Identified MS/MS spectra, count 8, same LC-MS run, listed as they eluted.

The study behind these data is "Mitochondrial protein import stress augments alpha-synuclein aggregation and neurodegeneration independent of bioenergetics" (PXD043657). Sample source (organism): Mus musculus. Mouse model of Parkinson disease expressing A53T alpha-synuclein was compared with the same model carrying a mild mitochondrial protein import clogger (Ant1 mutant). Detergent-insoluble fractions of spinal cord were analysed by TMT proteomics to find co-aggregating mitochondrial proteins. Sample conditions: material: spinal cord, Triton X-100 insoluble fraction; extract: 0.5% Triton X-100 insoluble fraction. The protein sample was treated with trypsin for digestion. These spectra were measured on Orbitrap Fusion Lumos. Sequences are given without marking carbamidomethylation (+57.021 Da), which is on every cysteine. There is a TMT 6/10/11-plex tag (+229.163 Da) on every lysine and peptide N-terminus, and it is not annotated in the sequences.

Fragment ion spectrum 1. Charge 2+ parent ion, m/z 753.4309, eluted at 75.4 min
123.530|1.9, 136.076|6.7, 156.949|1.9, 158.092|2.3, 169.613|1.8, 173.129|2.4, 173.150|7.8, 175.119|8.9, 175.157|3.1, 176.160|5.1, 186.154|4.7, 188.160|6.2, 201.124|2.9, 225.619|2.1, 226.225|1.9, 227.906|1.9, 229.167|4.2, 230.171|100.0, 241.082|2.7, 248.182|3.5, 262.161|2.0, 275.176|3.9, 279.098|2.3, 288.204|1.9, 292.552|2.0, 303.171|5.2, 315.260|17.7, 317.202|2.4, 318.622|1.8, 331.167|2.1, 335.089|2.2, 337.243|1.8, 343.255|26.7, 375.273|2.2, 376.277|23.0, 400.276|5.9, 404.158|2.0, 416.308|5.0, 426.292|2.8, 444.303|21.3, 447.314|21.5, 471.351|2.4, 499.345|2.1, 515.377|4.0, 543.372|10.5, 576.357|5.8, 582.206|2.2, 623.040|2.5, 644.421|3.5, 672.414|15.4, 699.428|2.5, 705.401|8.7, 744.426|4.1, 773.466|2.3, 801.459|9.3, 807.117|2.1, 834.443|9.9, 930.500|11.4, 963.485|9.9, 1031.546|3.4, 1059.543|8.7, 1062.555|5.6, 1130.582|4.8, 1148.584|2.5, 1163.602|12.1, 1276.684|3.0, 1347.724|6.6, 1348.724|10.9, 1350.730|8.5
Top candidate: LTVEEEEAK, probability 99%
What each peak is: 230.171 = cleaved tag, 343.255 = b1, 376.277 = y1, 447.314 = y2, 444.303 = b2, 315.260 = a1, 672.414 = b4, 1163.602 = y8, 930.500 = b6, 543.372 = b3, 834.443 = y5, 963.485 = y6, 801.459 = b5, 1059.543 = b7, 705.401 = y4, 576.357 = y3, 1062.555 = y7, 416.308 = a2, 1130.582 = b8, 744.426 = precursor-H2O++, 515.377 = a3, 644.421 = a4, 1031.546 = a7, 201.124 = int TV, 426.292 = b2-H2O, 173.129 = int TV-CO, 773.466 = a5

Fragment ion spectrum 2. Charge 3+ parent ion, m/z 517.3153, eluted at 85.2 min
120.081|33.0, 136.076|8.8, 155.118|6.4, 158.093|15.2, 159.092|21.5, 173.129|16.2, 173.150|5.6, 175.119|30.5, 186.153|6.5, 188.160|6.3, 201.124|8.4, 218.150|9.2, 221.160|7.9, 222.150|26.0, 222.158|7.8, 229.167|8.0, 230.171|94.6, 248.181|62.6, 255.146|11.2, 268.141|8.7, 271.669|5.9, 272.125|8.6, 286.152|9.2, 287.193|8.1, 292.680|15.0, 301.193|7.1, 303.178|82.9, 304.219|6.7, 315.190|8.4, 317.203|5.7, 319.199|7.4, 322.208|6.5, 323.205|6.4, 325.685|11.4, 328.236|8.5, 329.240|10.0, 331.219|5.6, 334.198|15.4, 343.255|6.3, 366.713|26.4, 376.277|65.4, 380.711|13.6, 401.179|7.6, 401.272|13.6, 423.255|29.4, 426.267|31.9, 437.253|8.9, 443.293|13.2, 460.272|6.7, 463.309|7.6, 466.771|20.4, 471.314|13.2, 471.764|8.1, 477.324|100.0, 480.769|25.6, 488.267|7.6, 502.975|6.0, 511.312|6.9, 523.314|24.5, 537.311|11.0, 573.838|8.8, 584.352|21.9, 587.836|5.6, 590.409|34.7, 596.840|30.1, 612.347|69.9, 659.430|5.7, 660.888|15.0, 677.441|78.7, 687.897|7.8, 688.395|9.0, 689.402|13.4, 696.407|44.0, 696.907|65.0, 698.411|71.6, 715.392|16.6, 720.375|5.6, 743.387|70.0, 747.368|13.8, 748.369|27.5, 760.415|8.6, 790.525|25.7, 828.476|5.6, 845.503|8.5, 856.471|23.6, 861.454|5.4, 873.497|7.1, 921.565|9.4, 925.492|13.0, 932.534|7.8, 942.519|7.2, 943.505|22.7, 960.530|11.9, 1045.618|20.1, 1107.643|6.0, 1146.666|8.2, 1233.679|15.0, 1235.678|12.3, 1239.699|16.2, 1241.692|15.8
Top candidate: GRWMLSLTK, probability 99%
What each peak is: 477.324 = y2, 230.171 = cleaved tag, 677.441 = y4, 743.387 = b4-NH3, 612.347 = b3-NH3, 376.277 = y1, 590.409 = y3, 426.267 = b2-NH3, 222.150 = b2++, 790.525 = y5, 480.769 = b6++, 856.471 = b5-NH3, 943.505 = b6-NH3, 159.092 = imm W, 380.711 = b4++, 443.293 = b2, 960.530 = b6, 537.311 = b7++, 921.565 = y6, 437.253 = b5++, 760.415 = b4, 845.503 = a5, 315.190 = b3++, 471.764 = b6-H2O++, 287.193 = b1, 932.534 = a6, 942.519 = b6-H2O, 873.497 = b5, 511.312 = precursor-H2O+++, 1107.643 = y7, 659.430 = y4-H2O, 587.836 = b8++

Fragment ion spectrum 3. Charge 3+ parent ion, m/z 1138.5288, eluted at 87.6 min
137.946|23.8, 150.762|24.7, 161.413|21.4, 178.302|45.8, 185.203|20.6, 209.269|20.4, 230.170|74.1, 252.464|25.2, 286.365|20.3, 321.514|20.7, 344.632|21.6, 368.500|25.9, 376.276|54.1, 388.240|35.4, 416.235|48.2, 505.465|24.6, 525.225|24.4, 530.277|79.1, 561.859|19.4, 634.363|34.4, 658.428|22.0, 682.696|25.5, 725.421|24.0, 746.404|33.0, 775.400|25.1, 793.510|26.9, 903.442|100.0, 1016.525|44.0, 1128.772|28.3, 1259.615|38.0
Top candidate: GENPFEIQDHPQDQQIEGDEEDEEK, probability 90%
What each peak is: 903.442 = b6, 530.277 = b3, 230.170 = cleaved tag, 376.276 = y1, 416.235 = b2, 1016.525 = b7, 1259.615 = b9, 388.240 = a2, 634.363 = y3

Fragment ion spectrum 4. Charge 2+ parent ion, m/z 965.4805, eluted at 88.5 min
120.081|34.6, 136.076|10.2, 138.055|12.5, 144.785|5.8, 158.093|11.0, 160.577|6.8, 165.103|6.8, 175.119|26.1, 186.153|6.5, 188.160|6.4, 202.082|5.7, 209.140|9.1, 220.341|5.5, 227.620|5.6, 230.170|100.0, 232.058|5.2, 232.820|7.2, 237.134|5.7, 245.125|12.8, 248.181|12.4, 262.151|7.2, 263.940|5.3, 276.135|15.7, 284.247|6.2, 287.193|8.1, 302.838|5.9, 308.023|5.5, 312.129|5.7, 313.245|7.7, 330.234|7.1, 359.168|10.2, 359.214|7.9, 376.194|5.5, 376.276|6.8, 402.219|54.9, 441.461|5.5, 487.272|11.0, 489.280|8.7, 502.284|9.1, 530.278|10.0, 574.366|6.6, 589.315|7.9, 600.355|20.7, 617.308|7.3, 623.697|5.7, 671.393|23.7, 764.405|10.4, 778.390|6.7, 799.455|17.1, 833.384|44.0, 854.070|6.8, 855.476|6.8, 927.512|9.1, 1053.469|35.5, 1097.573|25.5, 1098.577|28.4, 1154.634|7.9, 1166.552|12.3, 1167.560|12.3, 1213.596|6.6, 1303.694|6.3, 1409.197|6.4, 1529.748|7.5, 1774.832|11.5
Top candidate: GDQSTDYGIFQINSR, probability 99%
What each peak is: 230.170 = cleaved tag, 402.219 = b2, 833.384 = b6, 1053.469 = b8, 120.081 = imm F, 1098.577 = y9 13C, 175.119 = y1, 1097.573 = y9, 276.135 = int FQ, 245.125 = y2-NH3, 1167.560 = b9 13C, 1166.552 = b9, 158.093 = y1-NH3, 764.405 = y6, 136.076 = imm Y, 359.168 = y3-NH3, 530.278 = b3, 502.284 = a3, 489.280 = y4, 287.193 = b1, 589.315 = a4, 617.308 = b4, 262.151 = y2, 202.082 = int NS, 376.194 = y3

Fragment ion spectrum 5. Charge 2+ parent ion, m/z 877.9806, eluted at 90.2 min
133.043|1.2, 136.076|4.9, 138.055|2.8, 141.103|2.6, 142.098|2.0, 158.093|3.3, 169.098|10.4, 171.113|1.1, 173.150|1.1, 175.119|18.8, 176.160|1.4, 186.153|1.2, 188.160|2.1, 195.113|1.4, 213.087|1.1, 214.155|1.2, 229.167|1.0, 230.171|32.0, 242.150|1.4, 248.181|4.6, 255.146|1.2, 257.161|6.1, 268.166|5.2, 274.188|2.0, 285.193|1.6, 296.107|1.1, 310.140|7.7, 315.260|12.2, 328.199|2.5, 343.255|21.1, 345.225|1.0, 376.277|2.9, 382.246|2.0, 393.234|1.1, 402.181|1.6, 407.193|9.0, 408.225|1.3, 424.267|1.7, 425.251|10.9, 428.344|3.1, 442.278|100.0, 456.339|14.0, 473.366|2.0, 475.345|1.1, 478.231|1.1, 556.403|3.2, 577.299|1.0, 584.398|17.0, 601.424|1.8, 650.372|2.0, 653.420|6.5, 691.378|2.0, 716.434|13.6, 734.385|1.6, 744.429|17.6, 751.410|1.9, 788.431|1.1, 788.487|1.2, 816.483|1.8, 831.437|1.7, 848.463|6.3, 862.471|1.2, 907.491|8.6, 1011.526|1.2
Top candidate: LLQCYPPPDPAVR, probability 99%
What each peak is: 442.278 = y4, 230.171 = cleaved tag, 343.255 = b1, 175.119 = y1, 744.429 = b4, 584.398 = b3, 456.339 = b2, 716.434 = a4, 315.260 = a1, 425.251 = y4-NH3, 169.098 = int PA, 407.193 = int PPPD, 907.491 = b5, 310.140 = int PPD, 848.463 = y8, 257.161 = y2-NH3, 268.166 = int PAV, 136.076 = imm Y, 158.093 = y1-NH3, 556.403 = a3, 428.344 = a2, 141.103 = int PA-CO, 328.199 = y3-NH3, 274.188 = y2, 751.410 = y7, 831.437 = y8-NH3, 424.267 = y4-H2O, 402.181 = int LQC, 734.385 = y7-NH3, 195.113 = int PP, 242.150 = int LQ, 133.043 = imm C(cam), 214.155 = int LQ-CO, 1011.526 = y9, 213.087 = int PD, 171.113 = int AV, 478.231 = int PPDPA, 577.299 = int PPDPAV, 345.225 = y3

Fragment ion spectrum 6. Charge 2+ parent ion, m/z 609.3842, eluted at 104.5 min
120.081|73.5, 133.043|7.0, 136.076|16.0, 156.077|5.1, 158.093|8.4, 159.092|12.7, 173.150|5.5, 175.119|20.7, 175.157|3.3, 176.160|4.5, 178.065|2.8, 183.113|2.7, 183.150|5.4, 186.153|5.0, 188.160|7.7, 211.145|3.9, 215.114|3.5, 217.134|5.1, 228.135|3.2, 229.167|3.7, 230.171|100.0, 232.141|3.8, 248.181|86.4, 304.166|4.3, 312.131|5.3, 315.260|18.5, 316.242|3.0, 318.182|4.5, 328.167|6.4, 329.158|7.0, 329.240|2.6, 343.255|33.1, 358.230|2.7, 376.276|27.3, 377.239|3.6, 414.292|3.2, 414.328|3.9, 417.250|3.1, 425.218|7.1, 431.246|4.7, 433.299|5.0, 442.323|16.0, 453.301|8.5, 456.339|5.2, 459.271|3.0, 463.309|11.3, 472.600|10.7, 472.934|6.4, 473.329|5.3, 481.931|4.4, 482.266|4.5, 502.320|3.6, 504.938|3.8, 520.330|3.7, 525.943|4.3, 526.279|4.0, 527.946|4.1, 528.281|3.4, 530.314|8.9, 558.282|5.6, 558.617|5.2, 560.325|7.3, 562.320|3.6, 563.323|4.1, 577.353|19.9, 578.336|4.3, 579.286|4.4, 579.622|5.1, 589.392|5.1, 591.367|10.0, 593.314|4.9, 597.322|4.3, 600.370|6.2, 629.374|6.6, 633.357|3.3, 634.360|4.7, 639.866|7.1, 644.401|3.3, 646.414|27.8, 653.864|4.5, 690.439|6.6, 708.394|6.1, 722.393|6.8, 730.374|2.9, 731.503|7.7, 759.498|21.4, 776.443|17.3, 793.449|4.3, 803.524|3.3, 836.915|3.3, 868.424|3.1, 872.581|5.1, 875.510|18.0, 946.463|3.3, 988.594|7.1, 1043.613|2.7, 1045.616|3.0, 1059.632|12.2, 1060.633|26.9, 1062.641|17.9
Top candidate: LVFGLLNGR, probability 99%
What each peak is: 230.171 = cleaved tag, 120.081 = imm F, 343.255 = b1, 646.414 = b4, 759.498 = b5, 175.119 = y1, 315.260 = a1, 875.510 = y8, 776.443 = y7, 442.323 = b2, 158.093 = y1-NH3, 731.503 = a5, 329.158 = y3-NH3, 629.374 = y6, 589.392 = b3, 872.581 = b6, 318.182 = int FGL, 304.166 = int VFG, 414.328 = a2, 232.141 = y2, 215.114 = y2-NH3, 417.250 = int VFGL, 459.271 = y4

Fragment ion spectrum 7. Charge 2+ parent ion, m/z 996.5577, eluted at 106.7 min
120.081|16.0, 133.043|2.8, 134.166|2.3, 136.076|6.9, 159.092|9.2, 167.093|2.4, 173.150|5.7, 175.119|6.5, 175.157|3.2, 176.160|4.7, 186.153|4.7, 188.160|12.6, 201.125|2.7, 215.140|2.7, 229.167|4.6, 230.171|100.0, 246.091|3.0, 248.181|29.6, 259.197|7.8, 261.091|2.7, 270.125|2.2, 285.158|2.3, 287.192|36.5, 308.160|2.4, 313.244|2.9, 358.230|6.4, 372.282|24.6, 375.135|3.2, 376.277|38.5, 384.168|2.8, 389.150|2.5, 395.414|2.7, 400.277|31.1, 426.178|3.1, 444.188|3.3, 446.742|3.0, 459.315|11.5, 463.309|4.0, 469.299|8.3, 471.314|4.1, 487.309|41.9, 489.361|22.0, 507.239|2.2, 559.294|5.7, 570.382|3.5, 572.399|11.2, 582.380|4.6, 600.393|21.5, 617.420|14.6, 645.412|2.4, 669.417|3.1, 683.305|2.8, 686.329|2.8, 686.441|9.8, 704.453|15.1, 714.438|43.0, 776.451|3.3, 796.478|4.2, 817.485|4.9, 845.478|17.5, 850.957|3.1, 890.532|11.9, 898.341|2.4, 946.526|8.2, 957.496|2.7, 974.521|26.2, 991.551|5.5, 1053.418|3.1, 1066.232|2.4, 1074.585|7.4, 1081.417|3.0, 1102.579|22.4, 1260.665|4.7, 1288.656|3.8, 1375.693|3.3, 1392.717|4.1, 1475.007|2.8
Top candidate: GISLNMEQWSQLK, probability 99%
What each peak is: 230.171 = cleaved tag, 714.438 = b5, 487.309 = b3, 376.277 = y1, 287.192 = b1, 400.277 = b2, 974.521 = b7, 372.282 = a2, 1102.579 = b8, 489.361 = y2, 600.393 = b4, 845.478 = b6, 704.453 = y4, 617.420 = y3, 890.532 = y5, 459.315 = a3, 572.399 = a4, 686.441 = y4-H2O, 159.092 = imm W, 469.299 = b3-H2O, 946.526 = a7, 259.197 = a1, 1074.585 = a8, 817.485 = a6, 1260.665 = y8-H2O, 582.380 = b4-H2O, 1392.717 = y9, 1288.656 = b9, 444.188 = int EQW, 1375.693 = b10, 375.135 = int NME, 426.178 = int EQW-H2O, 246.091 = int NM, 957.496 = b7-NH3, 201.125 = int IS, 261.091 = int ME, 389.150 = int MEQ

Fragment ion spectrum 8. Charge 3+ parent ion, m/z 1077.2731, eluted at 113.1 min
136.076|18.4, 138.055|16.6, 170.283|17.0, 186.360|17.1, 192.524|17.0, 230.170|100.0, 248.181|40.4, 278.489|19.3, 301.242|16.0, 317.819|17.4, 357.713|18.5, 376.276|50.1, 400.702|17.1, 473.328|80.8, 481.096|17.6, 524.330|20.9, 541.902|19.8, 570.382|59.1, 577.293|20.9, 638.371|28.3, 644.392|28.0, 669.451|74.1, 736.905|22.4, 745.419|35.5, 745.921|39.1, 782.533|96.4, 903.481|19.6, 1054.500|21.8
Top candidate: VLQVLHQNNVDLVNIGGTDIVDGNPK, probability 90%
What each peak is: 230.170 = cleaved tag, 782.533 = b5, 473.328 = y2, 669.451 = b4, 570.382 = b3, 376.276 = y1, 745.921 = b11++ 13C, 745.419 = b11++, 638.371 = b9++, 644.392 = y4, 736.905 = b11-NH3++, 524.330 = b7++, 301.242 = a1